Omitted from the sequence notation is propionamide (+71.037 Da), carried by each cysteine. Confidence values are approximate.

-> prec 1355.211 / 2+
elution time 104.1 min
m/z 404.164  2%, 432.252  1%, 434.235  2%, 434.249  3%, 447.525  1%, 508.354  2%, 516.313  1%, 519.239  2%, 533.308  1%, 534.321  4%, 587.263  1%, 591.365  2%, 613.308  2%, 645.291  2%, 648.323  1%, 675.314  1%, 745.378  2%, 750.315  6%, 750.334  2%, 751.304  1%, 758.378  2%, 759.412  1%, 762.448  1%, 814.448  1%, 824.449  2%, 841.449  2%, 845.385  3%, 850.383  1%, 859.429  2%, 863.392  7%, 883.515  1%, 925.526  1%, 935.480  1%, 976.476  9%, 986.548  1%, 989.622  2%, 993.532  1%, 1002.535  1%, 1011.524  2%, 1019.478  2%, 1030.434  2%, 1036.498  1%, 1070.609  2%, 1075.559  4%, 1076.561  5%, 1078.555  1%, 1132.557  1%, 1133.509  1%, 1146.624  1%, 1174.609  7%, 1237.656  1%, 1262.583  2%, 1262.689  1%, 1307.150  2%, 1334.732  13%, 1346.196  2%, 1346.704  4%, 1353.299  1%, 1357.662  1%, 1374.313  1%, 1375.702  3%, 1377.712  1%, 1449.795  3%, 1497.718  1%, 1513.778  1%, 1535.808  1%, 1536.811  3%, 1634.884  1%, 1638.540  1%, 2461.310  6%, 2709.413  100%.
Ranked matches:
1. YSPDCIIIVVSNPVDILTYVTWK - 90%
PTMs: only the fixed ones
Chemical formula: C127H197N27O36S
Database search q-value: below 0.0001
Protein match: L-lactate dehydrogenase B chain (LDHB, P07195)
Organism: Homo sapiens
Observed mass: 2708.407 Da
Stretches of unproven order: Y1-I6, S11-N12, P13-Y19, T21-K23
Marked peaks: y3 at 434.24, y4 at 533.31, y11 at 1334.73, y13 at 1535.81, y14 at 1634.88, b6 at 750.32, b7 at 863.39, b8 at 976.48, b9 at 1075.56, b10 at 1174.61, b12 at 1375.70, y13-H2O^2 at 759.41, b7-H2O at 845.39, b12-H2O at 1357.66, a10 at 1146.62, precursor-H2O^2 at 1346.20, precursor-NH3^2 at 1346.70, precursor at 2709.41, b9+i at 1076.56

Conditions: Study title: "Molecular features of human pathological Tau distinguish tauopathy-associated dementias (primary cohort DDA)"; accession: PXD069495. organism=Homo sapiens. Experimental condition: material: cerebral cortex; clinical group: Alzheimer disease; extract: sarkosyl-insoluble fraction. The proteins underwent trypsin digestion. These spectra were measured on timsTOF Pro.